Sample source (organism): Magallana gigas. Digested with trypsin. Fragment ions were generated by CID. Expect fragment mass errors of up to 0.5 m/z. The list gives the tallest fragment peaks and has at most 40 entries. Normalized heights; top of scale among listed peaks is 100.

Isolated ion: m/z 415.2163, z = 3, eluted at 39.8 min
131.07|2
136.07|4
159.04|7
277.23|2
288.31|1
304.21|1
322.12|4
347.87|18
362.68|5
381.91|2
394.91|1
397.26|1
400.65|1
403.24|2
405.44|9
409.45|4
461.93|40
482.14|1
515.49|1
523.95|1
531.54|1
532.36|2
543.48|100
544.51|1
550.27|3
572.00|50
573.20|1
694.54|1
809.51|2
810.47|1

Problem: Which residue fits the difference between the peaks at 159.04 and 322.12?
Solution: Subtraction gives 163.08, which matches the residue mass of tyrosine (Y) (163.06).

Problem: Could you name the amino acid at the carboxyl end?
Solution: Arginine, symbol R.

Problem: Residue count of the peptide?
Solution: 10 amino acid residues.

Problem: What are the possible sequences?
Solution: TGYIDYDKLR
Certainty: almost certain
Next best: nothing close

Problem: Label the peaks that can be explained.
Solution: 543.48: y8 2+ | 572.00: y9 2+ | 461.93: y7 2+ | 347.87: y5 2+ | 405.44: y6 2+ | 159.04: b2 | 362.68: y8 3+ | 136.07: Y immonium | 409.45: precursor-H2O 3+ | 322.12: b3 | 550.27: b5 | 809.51: y6 | 381.91: y9 3+ | 810.47: y6 iso1

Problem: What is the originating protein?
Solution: Serine hydroxymethyltransferase (CGI_10008707, K1QCY0), residues 187 to 196; it is shared, with other genes numbering 1.

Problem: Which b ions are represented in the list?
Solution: b2, b3 and b5.

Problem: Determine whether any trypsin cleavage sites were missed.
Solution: The number of missed sites is 1: after K8.

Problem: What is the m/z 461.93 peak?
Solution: The signal at m/z 461.93 is annotated y7 2+: the last 7 residues (IDYDKLR), charge 2+.